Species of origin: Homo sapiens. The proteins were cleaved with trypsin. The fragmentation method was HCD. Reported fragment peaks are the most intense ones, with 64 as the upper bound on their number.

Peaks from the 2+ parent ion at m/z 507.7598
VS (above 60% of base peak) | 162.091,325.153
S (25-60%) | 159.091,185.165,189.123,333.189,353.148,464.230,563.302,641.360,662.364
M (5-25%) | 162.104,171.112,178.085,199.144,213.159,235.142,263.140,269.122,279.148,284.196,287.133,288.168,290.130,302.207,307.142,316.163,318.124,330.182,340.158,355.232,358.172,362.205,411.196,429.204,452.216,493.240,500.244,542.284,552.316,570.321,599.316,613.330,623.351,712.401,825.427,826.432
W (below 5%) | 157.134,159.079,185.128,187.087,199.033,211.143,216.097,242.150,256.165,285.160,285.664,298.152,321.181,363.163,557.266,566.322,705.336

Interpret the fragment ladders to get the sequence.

The precursor has m/z 507.7598 and charge 2+, which gives a neutral mass of 1013.505 Da.

Take water plus a proton (19.018) as the start and read the y series from the C-terminus:
y2 333.189: +314.171 = a mass that would fit K + W
y3 464.230: +131.041 = M
y4 563.302: +99.072 = V
y5 662.364: +99.062 = V
y6 825.427: +163.063 = Y
Whole peptide (MH+) minus the last y ion: 189.09 = F with the terminal +42.01

We read the b series from the N-terminus, starting from a proton (1.007):
b 353.148: +352.141 = a gap (residues unknown)
b 452.216: +99.068 = V

These steps get as far as [+42.0106]-FYVVM(314.171 Da), leaving the gaps open.

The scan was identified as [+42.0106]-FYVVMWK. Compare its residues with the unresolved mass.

314.171: WK, 314.174 by calculation
Its calculated mass is 1013.504 Da, and the precursor gives 1013.505.

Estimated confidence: confident, 99%
Fragment assignments: 159.091 (immonium W), 162.091 (a1), 199.144 (int(VV)), 235.142 (int(YV-28)), 263.140 (int(YV)), 290.130 (int(MW-28)), 316.163 (y2-17), 318.124 (int(MW)), 325.153 (a2), 330.182 (int(VVM)), 333.189 (y2), 353.148 (b2), 362.205 (int(YVV)), 452.216 (b3), 464.230 (y3), 563.302 (y4), 662.364 (y5), 825.427 (y6)